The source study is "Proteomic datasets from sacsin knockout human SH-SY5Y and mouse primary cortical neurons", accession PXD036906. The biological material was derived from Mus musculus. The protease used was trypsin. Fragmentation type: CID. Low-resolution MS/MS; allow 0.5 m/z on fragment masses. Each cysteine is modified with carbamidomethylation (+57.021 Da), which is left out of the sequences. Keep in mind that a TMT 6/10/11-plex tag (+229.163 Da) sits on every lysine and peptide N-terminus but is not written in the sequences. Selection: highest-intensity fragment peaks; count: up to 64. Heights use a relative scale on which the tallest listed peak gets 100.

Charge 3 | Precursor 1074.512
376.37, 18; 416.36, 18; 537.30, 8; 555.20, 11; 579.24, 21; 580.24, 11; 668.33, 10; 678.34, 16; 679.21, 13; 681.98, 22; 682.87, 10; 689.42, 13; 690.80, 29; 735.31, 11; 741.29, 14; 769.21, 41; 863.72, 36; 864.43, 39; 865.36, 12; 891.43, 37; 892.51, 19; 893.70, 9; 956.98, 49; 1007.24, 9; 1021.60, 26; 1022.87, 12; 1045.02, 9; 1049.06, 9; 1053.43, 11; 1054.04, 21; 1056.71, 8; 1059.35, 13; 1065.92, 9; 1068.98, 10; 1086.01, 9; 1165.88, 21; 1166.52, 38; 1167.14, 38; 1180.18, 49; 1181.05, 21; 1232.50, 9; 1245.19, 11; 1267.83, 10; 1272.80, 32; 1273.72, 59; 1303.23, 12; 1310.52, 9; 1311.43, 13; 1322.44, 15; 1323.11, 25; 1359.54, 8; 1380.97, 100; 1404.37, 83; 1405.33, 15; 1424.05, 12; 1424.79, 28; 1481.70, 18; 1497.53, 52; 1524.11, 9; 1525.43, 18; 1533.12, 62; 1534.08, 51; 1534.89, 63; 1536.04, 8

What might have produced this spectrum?
* WYVGEGMEEGEFSEAREDMAALEK (secure, 99%)

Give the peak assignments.
y1 at 376.37; y4 at 689.42; y6 at 891.43; y10++ at 681.98; y13++ at 863.72; y17++ at 1086.01; y21++ at 1272.80; y22++ at 1322.44; b1 at 416.36; b2 at 579.24; b3 at 678.34; b4 at 735.31; b5 at 864.43; b9 at 1310.52; b18++ at 1165.88; b22++ at 1359.54; b23++ at 1424.05; b2 isotope at 580.24; b5 isotope at 865.36; y6 isotope at 892.51

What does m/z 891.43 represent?
Ion y6 is the peak at m/z 891.43: the last 6 residues (MAALEK), charge 1+.

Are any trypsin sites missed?
Missed cleavage count: 1; located after R16.

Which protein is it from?
Tubulin alpha-1A chain (Tuba1a, P68369), residues 407 to 430 (other genes whose proteins hold it: 3).